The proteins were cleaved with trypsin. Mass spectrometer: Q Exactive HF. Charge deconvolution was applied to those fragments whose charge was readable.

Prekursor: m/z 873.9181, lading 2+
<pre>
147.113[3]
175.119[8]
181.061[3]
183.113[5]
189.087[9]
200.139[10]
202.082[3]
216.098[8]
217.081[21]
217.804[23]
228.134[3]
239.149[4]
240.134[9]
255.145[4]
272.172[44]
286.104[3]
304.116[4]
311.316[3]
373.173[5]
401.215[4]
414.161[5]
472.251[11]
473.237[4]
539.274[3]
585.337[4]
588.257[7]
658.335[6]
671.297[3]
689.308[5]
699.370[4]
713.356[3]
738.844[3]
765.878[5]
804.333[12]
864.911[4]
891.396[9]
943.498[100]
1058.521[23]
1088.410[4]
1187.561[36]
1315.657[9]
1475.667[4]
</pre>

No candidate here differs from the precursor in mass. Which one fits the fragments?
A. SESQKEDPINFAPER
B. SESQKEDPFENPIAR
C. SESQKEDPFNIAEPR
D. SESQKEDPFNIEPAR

Answer: C
Ion types: b and y; matched: 13 for A, 13 for B, 17 for C and 14 for D.

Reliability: 0.99
Fragment annotation: 175.119 [y1] | 189.087 [a2] | 200.139 [internal-NI-28] | 216.098 [internal-SQ] | 217.081 [b2] | 228.134 [internal-NI] | 255.145 [y2-17] | 272.172 [y2] | 286.104 [b3-18] | 304.116 [b3] | 373.173 [internal-KED] | 401.215 [y3] | 414.161 [b4-18] | 472.251 [y4] | 473.237 [internal-ESQK] | 585.337 [y5] | 658.335 [y11^2+] | 671.297 [b6-18] | 689.308 [b6] | 699.370 [y6] | 713.356 [y12-18^2+] | 765.878 [y13^2+] | 804.333 [b7] | 864.911 [prec-18^2+] | 943.498 [y8] | 1058.521 [y9] | 1187.561 [y10] | 1315.657 [y11] | 1475.667 [b13]